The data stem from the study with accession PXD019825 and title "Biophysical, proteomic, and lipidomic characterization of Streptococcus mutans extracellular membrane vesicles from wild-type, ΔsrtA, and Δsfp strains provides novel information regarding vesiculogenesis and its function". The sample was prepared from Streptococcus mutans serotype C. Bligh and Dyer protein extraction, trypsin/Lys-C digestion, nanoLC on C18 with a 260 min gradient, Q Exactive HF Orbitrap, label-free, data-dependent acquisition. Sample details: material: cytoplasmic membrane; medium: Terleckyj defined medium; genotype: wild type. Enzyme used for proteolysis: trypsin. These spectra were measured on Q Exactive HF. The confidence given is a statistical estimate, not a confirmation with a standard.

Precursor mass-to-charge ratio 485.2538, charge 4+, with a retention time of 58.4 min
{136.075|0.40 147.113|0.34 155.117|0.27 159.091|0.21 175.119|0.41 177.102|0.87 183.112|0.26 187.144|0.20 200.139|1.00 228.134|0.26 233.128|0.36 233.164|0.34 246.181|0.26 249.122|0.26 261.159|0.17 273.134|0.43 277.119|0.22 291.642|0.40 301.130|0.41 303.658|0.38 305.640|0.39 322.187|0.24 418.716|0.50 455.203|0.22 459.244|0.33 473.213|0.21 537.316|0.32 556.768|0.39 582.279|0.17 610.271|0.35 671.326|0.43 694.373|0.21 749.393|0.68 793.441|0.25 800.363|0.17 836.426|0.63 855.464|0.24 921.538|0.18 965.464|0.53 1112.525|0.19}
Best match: HYATHFPYKVDFSVVK, 0.99
Modified residues: none; Elemental formula: C94H132N22O23; Calculated mass: 1936.9836 Da; Cleavages seen: 8 of 15; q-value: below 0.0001; Observed mass: 1936.986 Da; Stretches of unproven order: H1-Y2, A3-T4, F6-Y8, D11-V14
Matched peaks: imm. Y at 136.075, y1 at 147.113, y2 at 246.181, a2 at 273.134, b2 at 301.130, b5 2+ at 305.640, b4-H2O at 455.203, b4 at 473.213, a5 at 582.279, b5 at 610.271, b11-H2O 2+ at 671.326, y6 at 694.373, y7 at 793.441, y8 at 921.538
Probably co-isolated: NLIFESPDKSFR [z=3] - y1 at 175.119, b2 at 228.134, y2 at 322.187, y4 at 537.316, y6 at 749.393, y7 at 836.426, y8 at 965.464